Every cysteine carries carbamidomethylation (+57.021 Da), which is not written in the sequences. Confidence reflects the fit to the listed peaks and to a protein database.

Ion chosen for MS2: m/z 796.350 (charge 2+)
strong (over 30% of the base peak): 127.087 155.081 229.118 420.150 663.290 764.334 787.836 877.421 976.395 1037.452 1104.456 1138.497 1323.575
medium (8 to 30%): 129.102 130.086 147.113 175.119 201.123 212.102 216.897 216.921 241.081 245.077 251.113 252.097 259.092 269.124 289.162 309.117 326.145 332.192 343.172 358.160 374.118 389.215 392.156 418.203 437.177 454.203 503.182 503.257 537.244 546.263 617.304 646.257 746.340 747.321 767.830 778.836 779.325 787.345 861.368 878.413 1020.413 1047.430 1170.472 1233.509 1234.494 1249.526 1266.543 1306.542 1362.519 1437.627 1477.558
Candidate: GPNGQTCLTCNGGQK
Est. probability: 0.99
Molecular formula: C61H102N22O24S2
Calculated mass: 1590.6879 Da
Matched intensity: 55%
Bonds covered: 13 of 14
Precursor neutral mass: 1590.685 Da
Peptide ends: one end was not made by the enzyme
Assigned peaks:
* 127.087 = a2
* 129.102 = y1-H2O
* 130.086 = y1-NH3
* 147.113 = y1
* 155.081 = b2
* 212.102 = int PN
* 251.113 = b3-H2O
* 252.097 = b3-NH3
* 269.124 = b3
* 309.117 = b4-NH3
* 326.145 = b4
* 332.192 = y3
* 389.215 = y4
* 437.177 = b5-NH3
* 454.203 = b5
* 503.257 = y5
* 537.244 = b6-H2O
* 646.257 = y6-NH3
* 663.290 = y6
* 747.321 = y7-NH3
* 764.334 = y7
* 767.830 = y14 2+
* 787.345 = parent-H2O 2+
* 787.836 = parent-NH3 2+
* 877.421 = y8
* 1020.413 = y9-NH3
* 1037.452 = y9
* 1138.497 = y10
* 1249.526 = y11-NH3
* 1266.543 = y11
* 1306.542 = y12-NH3
* 1323.575 = y12
* 1437.627 = y13

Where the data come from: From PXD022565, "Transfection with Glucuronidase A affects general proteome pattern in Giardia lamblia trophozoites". Source species: Giardia duodenalis assemblage B. The sample: strain: WBC6; material: trophozoites; genotype: wild type (untransfected); medium: modified TYI-S-33. The protease used was trypsin. Instrument: Q Exactive HF; fragmentation: HCD.